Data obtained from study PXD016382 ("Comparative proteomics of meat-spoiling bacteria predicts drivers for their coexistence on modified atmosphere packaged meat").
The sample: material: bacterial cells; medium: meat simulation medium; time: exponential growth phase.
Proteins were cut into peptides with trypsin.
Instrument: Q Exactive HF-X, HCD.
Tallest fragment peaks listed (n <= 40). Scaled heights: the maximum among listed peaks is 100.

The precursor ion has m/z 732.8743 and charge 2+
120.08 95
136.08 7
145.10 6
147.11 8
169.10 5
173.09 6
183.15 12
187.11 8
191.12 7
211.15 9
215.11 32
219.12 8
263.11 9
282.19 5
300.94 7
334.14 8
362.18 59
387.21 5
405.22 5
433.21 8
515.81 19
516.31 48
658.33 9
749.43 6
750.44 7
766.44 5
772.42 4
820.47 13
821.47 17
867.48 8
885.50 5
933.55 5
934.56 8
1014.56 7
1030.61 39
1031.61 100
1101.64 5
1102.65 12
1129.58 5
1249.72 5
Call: TAYDFTFLSMLR
Reliability: fairly high
Mods: none; Calculated mass: 1463.7119 Da; Error: +15.1 ppm; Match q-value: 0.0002; Order taken from the database: T1-A2, F7-R12
Ion assignments:
120.08 → imm(F)
136.08 → imm(Y)
145.10 → a(2)
173.09 → b(2)
766.44 → y(6)
867.48 → y(7)
1014.56 → y(8)
1129.58 → y(9)
Likely interfering peptide: VDFAPLANFDLLK (2+, m/z 731.91): y(1) 147.11, b(2) 215.11, b(3) 362.18, b(4) 433.21, y(6) 749.43, y(7) 820.47, y(8) 933.55, y(9) 1030.61, y(10) 1101.64